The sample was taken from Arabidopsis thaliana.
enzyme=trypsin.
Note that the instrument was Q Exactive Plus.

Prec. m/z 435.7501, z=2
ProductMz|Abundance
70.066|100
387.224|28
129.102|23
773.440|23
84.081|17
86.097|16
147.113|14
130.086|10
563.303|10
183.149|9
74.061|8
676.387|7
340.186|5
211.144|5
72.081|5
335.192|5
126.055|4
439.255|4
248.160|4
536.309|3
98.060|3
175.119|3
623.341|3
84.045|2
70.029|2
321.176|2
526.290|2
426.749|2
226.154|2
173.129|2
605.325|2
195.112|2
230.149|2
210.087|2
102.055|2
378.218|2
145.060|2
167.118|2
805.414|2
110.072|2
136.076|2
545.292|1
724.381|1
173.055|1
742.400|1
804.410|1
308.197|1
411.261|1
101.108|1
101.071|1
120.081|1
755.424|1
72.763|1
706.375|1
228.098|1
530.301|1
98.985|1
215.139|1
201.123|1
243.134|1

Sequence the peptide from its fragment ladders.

Charge 2+ and m/z 435.7501 put the neutral mass of the precursor at 869.486 Da.

Series: y; read from: C-terminus; start: water plus a proton (19.018):
y1 147.113: +128.095 = K
y2 248.160: +101.047 = T
y3 335.192: +87.032 = S
y5 563.303: +228.111 = a mass that would fit D + L/I, or E + V, or M + P
y6 676.387: +113.084 = L/I
y7 773.440: +97.053 = P
MH+ minus the last y ion: 97.05 = P

We read the b series from the N-terminus, starting from a proton (1.007):
b2 195.112: +194.105 = tentatively P + P
b3 308.197: +113.085 = L/I
b5 536.309: +228.112 = a mass that would fit D + L/I, or E + V, or M + P
b6 623.341: +87.032 = S
b7 724.381: +101.040 = T
Delta (MH+ - H2O - last b): 128.10 = K

Combined: PPL<228.112>STK. These steps give only the mass of each gap. Read L as L or I.

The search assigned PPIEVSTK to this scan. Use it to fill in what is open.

228.112 Da is EV, whose residues add up to 228.111.
Calculated mass 869.486 Da; observed 869.486 Da.

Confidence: high, 99%
Fragment ions: immonium P = 70.07, immonium V = 72.08, immonium T = 74.06, immonium E-H2O = 84.05, immonium K-NH3 = 84.08, immonium L/I = 86.10, immonium K = 101.11, immonium E = 102.06, y1-H2O = 129.10, y1-NH3 = 130.09, y1 = 147.11, a2 = 167.12, int(PI-CO) = 183.15, b2 = 195.11, int(PI) = 211.14, int(IE-CO) = 215.14, y2-H2O = 230.15, int(IE) = 243.13, y2 = 248.16, b3 = 308.20, y3 = 335.19, int(PIE) = 340.19, y7-H2O(2+) = 378.22, y7(2+) = 387.22, parent-H2O(2+) = 426.75, int(PIEV) = 439.26, int(PIEVS) = 526.29, b5 = 536.31, y5-H2O = 545.29, y5 = 563.30, b6-H2O = 605.33, b6 = 623.34, y6 = 676.39, b7-H2O = 706.38, b7 = 724.38, y7-H2O = 755.42, y7 = 773.44